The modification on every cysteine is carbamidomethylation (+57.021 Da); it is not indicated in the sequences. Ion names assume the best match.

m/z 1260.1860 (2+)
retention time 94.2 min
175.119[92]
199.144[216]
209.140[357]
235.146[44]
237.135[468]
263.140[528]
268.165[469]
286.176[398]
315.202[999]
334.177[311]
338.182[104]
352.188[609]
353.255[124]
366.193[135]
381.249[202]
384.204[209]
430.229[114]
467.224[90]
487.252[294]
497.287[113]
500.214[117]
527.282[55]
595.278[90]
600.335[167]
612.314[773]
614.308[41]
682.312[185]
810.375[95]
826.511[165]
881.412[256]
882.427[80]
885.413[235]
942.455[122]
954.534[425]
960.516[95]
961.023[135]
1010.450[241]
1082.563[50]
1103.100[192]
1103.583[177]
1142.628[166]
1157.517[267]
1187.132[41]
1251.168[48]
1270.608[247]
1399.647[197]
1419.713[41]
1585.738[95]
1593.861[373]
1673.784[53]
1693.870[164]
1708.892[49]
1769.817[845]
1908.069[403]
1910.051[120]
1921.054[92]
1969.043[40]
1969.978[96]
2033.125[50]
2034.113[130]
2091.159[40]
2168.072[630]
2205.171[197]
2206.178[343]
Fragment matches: 315.20 y3 +PAK, 430.23 y4 +D, 487.25 y5 +G, 600.34 y6 +I, 826.51 y8 +LL, 1908.07 y18, 954.53 y18++, 237.14 b2 +HV, 384.20 b3 +F, 497.29 b4 +I, 612.31 b5 +D, 1693.87 b15, 960.52 b17++ +LL, 2033.13 b18 +I, 2205.17 b20 +GD, 1187.13 b22++ +PA, 366.19 b3-H2O, 209.14 a2, 961.02 b17++ M+1, 2206.18 b20 M+1
Possible peptides:
1. HVFIDPAFVRPAEVDLLIGDPAK (probable, 90%)
Modifications: none
Share of listed intensity explained: 39%
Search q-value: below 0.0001
Protein match: GDP-mannose 4,6-dehydratase (gmd, Q1D1J6)
Protein positions: 269-291

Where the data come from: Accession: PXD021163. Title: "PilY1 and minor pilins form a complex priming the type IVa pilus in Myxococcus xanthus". Taxonomy: Myxococcus xanthus DK 1622. Sample conditions: strain: DK1622 derivative. Proteolysis: trypsin. Analysis was carried out on Q Exactive.